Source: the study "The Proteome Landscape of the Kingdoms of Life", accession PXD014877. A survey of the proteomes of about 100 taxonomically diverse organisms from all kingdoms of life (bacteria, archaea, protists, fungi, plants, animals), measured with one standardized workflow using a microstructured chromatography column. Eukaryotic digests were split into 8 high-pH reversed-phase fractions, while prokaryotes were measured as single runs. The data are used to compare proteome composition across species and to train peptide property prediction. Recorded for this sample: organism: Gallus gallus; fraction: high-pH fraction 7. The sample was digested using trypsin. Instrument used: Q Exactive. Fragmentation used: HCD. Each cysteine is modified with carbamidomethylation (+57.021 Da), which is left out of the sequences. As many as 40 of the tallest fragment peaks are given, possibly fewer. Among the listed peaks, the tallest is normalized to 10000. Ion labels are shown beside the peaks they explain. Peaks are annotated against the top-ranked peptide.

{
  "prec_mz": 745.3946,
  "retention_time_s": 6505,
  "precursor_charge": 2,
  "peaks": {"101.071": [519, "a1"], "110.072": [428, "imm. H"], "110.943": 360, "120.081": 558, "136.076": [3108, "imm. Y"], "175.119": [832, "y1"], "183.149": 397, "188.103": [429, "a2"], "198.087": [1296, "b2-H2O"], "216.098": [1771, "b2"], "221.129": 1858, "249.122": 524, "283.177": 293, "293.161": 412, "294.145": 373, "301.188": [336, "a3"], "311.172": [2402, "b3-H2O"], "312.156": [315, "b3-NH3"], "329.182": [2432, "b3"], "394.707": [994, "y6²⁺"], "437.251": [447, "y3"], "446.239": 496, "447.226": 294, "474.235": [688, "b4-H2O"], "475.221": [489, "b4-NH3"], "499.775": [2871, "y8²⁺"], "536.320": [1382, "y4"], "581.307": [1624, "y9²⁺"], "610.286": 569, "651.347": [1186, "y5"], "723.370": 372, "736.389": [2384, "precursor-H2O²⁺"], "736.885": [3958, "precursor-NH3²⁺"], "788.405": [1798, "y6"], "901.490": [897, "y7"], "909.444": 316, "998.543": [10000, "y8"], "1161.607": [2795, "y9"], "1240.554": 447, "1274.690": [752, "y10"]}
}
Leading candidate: QSIYPLHDVYVR [almost certain, 99%]
Formula: C69H104N18O19
Theoretical neutral mass: 1488.7725 Da
Mass error: +1.4 ppm
Share of listed intensity explained: 86%
Bond coverage: 9 of 11
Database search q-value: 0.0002
Termini: one end was not made by the enzyme
Order not shown by the fragments: Q1-S2, Y10-V11